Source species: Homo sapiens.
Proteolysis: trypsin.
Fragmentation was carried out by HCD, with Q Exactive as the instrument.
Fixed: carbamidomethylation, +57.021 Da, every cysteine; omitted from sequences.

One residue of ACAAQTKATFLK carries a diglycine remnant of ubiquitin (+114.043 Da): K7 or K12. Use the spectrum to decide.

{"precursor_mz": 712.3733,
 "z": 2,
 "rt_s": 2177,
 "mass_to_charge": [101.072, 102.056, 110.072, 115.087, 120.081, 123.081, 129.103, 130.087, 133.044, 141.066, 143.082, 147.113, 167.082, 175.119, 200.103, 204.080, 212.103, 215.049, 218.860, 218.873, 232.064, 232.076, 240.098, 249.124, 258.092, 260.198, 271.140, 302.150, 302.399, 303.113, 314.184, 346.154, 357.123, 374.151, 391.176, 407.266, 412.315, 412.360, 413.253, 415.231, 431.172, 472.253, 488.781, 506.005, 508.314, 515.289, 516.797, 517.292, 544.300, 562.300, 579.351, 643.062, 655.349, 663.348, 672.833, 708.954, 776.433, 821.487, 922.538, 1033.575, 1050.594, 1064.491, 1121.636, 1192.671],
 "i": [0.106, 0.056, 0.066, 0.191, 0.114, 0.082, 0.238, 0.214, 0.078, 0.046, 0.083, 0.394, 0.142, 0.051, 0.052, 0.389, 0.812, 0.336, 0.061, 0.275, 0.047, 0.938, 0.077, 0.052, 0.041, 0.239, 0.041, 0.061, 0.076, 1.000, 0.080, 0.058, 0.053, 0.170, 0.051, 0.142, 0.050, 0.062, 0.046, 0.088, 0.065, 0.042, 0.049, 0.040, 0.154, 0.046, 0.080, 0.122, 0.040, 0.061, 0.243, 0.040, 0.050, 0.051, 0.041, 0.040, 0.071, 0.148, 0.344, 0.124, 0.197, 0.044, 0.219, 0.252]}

Localization to K7 is in line with y1 at 147.113, y2 at 260.198 and y5 at 579.351; localization to K12 is not. The location is K7: ACAAQTK[GG]ATFLK.

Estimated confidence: 0.99
Assigned peaks: 303.113 [b3] | 232.076 [b2] | 147.113 [y1] | 204.080 [a2] | 922.538 [y7] | 1192.671 [y10] | 579.351 [y5] | 260.198 [y2] | 129.103 [y1-H2O] | 1121.636 [y9] | 130.087 [y1-NH3] | 1050.594 [y8] | 115.087 [int. AA-CO] | 374.151 [b4] | 508.314 [y4] | 821.487 [y6] | 407.266 [y3] | 1033.575 [y8-NH3] | 517.292 [y8-NH3++] | 120.081 [immonium F] | 101.072 [immonium Q] | 415.231 [int. TK[GG]A] | 143.082 [int. AA] | 516.797 [y8-H2O++] | 314.184 [int. K[GG]A] | 133.044 [immonium C(cam)] | 431.172 [int. CAAQ] | 562.300 [int. K[GG]ATF] | 346.154 [a4] | 200.103 [int. AQ] | 249.124 [int. TF] | 472.253 [int. QTK[GG]] | 271.140 [int. AAQ]